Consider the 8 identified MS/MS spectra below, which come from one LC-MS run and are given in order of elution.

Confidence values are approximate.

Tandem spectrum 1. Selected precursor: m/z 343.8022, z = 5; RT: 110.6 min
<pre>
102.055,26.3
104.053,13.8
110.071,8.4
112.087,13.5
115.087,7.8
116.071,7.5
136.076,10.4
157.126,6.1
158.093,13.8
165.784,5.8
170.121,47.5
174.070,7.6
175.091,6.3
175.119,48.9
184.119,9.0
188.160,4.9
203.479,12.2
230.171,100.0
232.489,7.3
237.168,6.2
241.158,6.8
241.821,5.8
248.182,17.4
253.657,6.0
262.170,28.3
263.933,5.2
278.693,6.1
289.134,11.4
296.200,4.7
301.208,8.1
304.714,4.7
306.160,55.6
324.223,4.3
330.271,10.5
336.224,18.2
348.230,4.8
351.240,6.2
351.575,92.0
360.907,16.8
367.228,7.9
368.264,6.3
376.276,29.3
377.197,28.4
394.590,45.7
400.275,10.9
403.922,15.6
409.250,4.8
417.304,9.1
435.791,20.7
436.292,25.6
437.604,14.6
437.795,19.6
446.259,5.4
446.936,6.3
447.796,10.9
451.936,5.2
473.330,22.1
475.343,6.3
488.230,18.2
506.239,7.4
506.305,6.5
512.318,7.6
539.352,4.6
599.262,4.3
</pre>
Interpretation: (tmt)-HRISK(tmt)EEAMR
How sure: confident
Matched intensity: 44%
Protein: Large ribosomal subunit protein uL5 (Rpl11, Q9CXW4)
Protein positions: 155-164
Taxon: Mus musculus
Assignments: 230.171 is intact tag, 306.160 is y2, 175.119 is y1, 377.197 is y3, 262.170 is b2++, 102.055 is Imm-E, 488.230 is y4-H2O, 360.907 is b5+++, 403.922 is b6+++, 104.053 is Imm-M, 158.093 is y1-NH3, 112.087 is Imm-R-NH3, 289.134 is y2-NH3, 184.119 is b1++, 110.071 is Imm-H, 367.228 is b1, 506.239 is y4, 506.305 is b2-NH3, 446.936 is b7+++, 253.657 is b2-NH3++, 241.821 is b4+++

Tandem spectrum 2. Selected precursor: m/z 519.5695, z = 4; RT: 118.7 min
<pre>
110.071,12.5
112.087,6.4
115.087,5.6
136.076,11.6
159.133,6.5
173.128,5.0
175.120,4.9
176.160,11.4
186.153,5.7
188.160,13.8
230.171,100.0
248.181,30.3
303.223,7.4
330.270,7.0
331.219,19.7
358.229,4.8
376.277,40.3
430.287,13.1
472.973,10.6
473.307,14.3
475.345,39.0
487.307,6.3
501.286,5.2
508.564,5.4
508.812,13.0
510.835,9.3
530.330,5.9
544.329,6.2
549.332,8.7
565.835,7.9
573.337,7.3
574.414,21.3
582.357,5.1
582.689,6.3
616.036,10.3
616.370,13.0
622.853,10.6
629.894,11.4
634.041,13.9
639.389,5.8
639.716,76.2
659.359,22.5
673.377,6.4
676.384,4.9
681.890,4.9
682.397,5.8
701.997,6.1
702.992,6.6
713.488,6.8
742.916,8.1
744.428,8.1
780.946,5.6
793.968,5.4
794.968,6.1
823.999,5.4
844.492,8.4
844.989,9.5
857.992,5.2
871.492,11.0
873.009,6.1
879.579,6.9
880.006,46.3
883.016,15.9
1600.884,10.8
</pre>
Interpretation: (tmt)-TVGGDK(tmt)NGGTRVVK(tmt)
How sure: confident
Matched intensity: 46%
Protein: Large ribosomal subunit protein eL6 (Rpl6, P47911)
Protein positions: 103-116
Taxon: Mus musculus
Assignments: 230.171 is intact tag, 376.277 is y1, 475.345 is y2, 659.359 is b5, 574.414 is y3, 331.219 is b1, 473.307 is y7++, 430.287 is b2, 508.812 is b6++, 472.973 is y9+++, 622.853 is b9++, 549.332 is y12+++, 742.916 is b11-NH3++, 565.835 is b7++, 303.223 is a1, 713.488 is y4-NH3, 112.087 is Imm-R-NH3, 673.377 is b10++, 487.307 is b3, 582.689 is y13+++ isotope, 544.329 is b4, 530.330 is y8++, 501.286 is b11+++, 582.357 is y13+++

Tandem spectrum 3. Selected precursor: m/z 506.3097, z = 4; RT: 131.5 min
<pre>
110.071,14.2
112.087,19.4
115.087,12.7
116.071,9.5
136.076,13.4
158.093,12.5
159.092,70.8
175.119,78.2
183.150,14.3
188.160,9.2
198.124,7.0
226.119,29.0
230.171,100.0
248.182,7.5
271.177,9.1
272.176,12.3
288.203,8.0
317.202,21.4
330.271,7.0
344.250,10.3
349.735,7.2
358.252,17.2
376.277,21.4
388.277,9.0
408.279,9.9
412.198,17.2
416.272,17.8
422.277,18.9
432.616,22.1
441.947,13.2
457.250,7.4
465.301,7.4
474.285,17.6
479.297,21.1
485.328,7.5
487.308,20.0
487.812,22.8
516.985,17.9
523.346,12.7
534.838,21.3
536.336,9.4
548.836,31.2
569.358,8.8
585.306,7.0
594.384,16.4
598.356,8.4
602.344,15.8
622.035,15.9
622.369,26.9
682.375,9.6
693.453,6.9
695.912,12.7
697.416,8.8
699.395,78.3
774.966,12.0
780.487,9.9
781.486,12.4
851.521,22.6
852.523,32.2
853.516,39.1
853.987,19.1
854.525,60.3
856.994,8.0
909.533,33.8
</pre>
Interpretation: (tmt)-QK(tmt)QNRPIPQWIR
How sure: confident
Matched intensity: 48%
Protein: Large ribosomal subunit protein eL39 (Rpl39, P62892)
Protein positions: 17-28
Taxon: Mus musculus
Assignments: 230.171 is intact tag, 699.395 is y5, 175.119 is y1, 159.092 is Imm-W, 909.533 is y7, 548.836 is b5-NH3++, 479.297 is b4++, 112.087 is Imm-R-NH3, 422.277 is b3++, 516.985 is b9+++, 474.285 is y3, 358.252 is b2++, 412.198 is int PQW, 602.344 is y4, 441.947 is b7+++, 158.093 is y1-NH3, 774.966 is b9++, 682.375 is y5-NH3, 271.177 is y2-NH3, 288.203 is y2, 349.735 is b2-NH3++

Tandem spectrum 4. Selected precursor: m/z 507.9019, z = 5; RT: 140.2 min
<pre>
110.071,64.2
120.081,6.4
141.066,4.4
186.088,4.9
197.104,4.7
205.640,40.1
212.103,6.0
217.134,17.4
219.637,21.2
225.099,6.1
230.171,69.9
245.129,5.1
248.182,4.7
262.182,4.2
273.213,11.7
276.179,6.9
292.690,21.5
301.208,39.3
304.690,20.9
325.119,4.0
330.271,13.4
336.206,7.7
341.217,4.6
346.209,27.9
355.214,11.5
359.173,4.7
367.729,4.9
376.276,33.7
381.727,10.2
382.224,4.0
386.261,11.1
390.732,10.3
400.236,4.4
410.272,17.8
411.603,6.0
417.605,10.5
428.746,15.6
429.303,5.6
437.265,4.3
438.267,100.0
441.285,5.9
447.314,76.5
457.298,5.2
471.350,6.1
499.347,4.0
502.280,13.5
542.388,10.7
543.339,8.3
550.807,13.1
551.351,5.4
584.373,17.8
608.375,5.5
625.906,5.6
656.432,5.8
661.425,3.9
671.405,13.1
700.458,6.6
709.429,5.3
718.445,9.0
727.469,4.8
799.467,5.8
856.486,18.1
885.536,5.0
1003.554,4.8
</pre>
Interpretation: (tmt)-AHLGTALK(tmt)ANPFGGASHAK(tmt)
How sure: confident
Matched intensity: 84%
Protein: Small ribosomal subunit protein uS12 (Rps23, P62267)
Protein positions: 30-48
Taxon: Mus musculus
Assignments: 438.267 is b2, 447.314 is y2, 230.171 is intact tag, 110.071 is Imm-H, 301.208 is b1, 376.276 is y1, 346.209 is b5-H2O++, 292.690 is y3++, 219.637 is b2++, 304.690 is b4++, 856.486 is y7, 410.272 is a2, 584.373 is y3, 217.134 is int PF-CO, 428.746 is y7++, 502.280 is y8++, 671.405 is y4, 550.807 is y9++, 273.213 is a1, 355.214 is b5++, 542.388 is int ALK(tmt), 417.605 is b8+++, 390.732 is b6++, 381.727 is b6-H2O++, 718.445 is b10++, 336.206 is y4++, 276.179 is b3++, 120.081 is Imm-F, 471.350 is int LK(tmt), 225.099 is int SH, 212.103 is int NP, 441.285 is b9+++, 656.432 is int LK(tmt)AN, 799.467 is y6, 625.906 is b8++, 429.303 is y2-H2O, 608.375 is b4, 551.351 is b3, 245.129 is int PF, 186.088 is int AN, 1003.554 is y8, 359.173 is int NPF, 197.104 is int SH-CO, 400.236 is y6++, 661.425 is b9++

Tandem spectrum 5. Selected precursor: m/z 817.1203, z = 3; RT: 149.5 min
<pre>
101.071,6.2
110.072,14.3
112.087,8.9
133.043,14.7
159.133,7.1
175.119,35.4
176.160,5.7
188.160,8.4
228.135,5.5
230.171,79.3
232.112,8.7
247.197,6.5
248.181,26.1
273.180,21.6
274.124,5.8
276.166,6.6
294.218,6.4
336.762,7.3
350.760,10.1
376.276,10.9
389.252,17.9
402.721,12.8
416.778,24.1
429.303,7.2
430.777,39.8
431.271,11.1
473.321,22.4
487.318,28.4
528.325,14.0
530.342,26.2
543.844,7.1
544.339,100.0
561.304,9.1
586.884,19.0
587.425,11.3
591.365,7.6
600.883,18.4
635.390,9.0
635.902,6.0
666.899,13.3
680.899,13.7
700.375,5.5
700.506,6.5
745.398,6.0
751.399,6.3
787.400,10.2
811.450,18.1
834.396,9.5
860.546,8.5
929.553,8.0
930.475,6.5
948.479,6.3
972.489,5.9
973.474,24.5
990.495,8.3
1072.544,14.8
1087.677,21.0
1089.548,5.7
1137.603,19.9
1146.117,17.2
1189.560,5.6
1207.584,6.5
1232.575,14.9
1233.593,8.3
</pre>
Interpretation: (tmt)-K(tmt)LC(cam)LNIC(cam)VGESGDRLTR
How sure: confident
Matched intensity: 61%
Protein: Large ribosomal subunit protein uL5 (Rpl11, Q9CXW4)
Protein positions: 19-35
Taxon: Mus musculus
Assignments: 544.339 is b5++, 230.171 is intact tag, 430.777 is b3++, 175.119 is y1, 487.318 is b4++, 973.474 is y9-NH3, 273.180 is y4++, 1087.677 is b5, 600.883 is b6++, 811.450 is precursor-NH3+++, 389.252 is y3, 1232.575 is y11-NH3, 1072.544 is y10-NH3, 133.043 is Imm-C(cam), 528.325 is y4-NH3, 680.899 is b7++, 402.721 is y7++, 587.425 is b1, 787.400 is y7-NH3, 350.760 is b2++, 112.087 is Imm-R-NH3, 860.546 is b3, 990.495 is y9, 276.166 is y2, 700.506 is b2, 294.218 is b1++, 972.489 is y9-H2O, 274.124 is int LC(cam), 228.135 is int LN, 700.375 is y6-NH3

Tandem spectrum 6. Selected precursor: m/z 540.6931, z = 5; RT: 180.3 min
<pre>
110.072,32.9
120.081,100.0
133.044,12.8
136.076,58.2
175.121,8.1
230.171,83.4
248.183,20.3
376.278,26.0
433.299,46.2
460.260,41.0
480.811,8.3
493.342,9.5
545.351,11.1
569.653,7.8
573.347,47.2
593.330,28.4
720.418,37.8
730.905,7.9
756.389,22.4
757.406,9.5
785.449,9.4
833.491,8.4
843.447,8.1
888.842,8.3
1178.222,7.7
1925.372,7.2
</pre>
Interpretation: (tmt)-TELFIAAEGIHTGQFVYC(cam)GK(tmt)
How sure: probable
Matched intensity: 83%
Assignments: 120.081 is Imm-F, 230.171 is intact tag, 136.076 is Imm-Y, 573.347 is b3, 433.299 is y2, 460.260 is b2, 720.418 is b4, 110.072 is Imm-H, 593.330 is y3, 376.278 is y1, 756.389 is y4, 133.044 is Imm-C(cam), 545.351 is a3, 833.491 is b5

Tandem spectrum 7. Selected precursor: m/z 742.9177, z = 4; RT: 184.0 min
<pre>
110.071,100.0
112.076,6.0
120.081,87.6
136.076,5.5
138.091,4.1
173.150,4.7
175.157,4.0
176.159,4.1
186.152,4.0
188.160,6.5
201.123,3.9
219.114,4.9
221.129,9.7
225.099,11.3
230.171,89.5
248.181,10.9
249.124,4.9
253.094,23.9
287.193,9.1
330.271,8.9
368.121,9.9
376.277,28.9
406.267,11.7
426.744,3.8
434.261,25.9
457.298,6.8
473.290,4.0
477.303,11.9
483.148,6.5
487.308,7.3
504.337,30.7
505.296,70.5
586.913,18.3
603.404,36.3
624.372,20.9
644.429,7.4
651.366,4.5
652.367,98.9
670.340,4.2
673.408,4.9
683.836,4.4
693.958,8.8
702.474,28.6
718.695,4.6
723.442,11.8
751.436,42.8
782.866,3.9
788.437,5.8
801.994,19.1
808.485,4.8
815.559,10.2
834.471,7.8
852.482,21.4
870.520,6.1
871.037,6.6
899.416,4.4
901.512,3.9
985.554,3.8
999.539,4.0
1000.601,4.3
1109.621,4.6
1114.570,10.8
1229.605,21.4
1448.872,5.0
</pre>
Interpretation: (tmt)-GFAFVTFDDHDTVDK(tmt)IVVQK(tmt)
How sure: confident
Matched intensity: 89%
Assignments: 110.071 is Imm-H, 652.367 is b4, 230.171 is intact tag, 120.081 is Imm-F, 505.296 is b3, 751.436 is b5, 603.404 is y3, 504.337 is y2, 376.277 is y1, 702.474 is y4, 434.261 is b2, 253.094 is int DH, 852.482 is b6, 1229.605 is b9, 624.372 is a4, 801.994 is y10++, 586.913 is y6++, 477.303 is a3, 723.442 is a5, 406.267 is a2, 225.099 is int DH-CO, 1114.570 is b8, 815.559 is y5, 368.121 is int DDH, 221.129 is int TF-CO, 287.193 is b1, 693.958 is y8++, 834.471 is b6-H2O, 644.429 is y7++, 487.308 is y2-NH3, 483.148 is int DDHD, 870.520 is y11++, 249.124 is int TF, 219.114 is int FA, 673.408 is int TVDK(tmt), 718.695 is b15+++, 1109.621 is y15++, 683.836 is b10++, 999.539 is b7, 473.290 is int DK(tmt), 782.866 is b12-H2O++, 201.123 is int VT, 985.554 is y13++

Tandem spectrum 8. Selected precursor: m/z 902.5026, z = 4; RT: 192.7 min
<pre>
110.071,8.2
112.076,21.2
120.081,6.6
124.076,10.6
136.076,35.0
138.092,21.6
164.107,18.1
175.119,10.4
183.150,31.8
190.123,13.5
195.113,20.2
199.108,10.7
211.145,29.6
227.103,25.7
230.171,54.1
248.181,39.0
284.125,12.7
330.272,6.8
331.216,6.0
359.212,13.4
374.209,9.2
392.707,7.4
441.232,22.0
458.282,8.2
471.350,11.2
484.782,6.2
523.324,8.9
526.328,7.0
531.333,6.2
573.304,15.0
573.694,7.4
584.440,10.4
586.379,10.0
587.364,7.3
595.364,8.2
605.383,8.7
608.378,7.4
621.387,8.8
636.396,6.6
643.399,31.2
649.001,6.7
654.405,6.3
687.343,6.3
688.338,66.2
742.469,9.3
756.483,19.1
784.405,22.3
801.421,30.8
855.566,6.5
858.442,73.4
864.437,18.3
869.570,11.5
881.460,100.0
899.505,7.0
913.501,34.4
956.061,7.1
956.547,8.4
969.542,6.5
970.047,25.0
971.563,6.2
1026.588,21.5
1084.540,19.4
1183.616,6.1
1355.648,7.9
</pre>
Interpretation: (tmt)-EVDDLGPEVGDIK(tmt)IIPLYSTLPPQQQQR
How sure: confident
Matched intensity: 70%
Protein: ATP-dependent RNA helicase DHX15 (Dhx15, O35286)
Protein positions: 372-399
Taxon: Mus musculus
Assignments: 881.460 is y7, 858.442 is b6, 688.338 is b4, 230.171 is intact tag, 136.076 is Imm-Y, 913.501 is b13++, 183.150 is int IP-CO, 643.399 is int GDIK(tmt), 801.421 is b5, 211.145 is int IP, 227.103 is int PE, 970.047 is b14++, 784.405 is y6, 441.232 is y7++, 1026.588 is b15++, 195.113 is int PP, 1084.540 is b8, 864.437 is y7-NH3, 573.304 is b3, 359.212 is b1, 284.125 is int GPE, 471.350 is int IK(tmt), 199.108 is int PE-CO, 175.119 is y1, 586.379 is int DIK(tmt), 374.209 is int PLY, 458.282 is b2, 1355.648 is b11, 392.707 is y6++, 687.343 is y5, 1183.616 is b9, 331.216 is a1

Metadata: Source organism: Mus musculus. The sample: strain: C3H/10T1/2; material: cell lysate; extract: 4xS1m aptamer RNA pulldown, RNase A eluate. The protease used was trypsin. Note that the data were acquired on LTQ Orbitrap Elite with HCD fragmentation.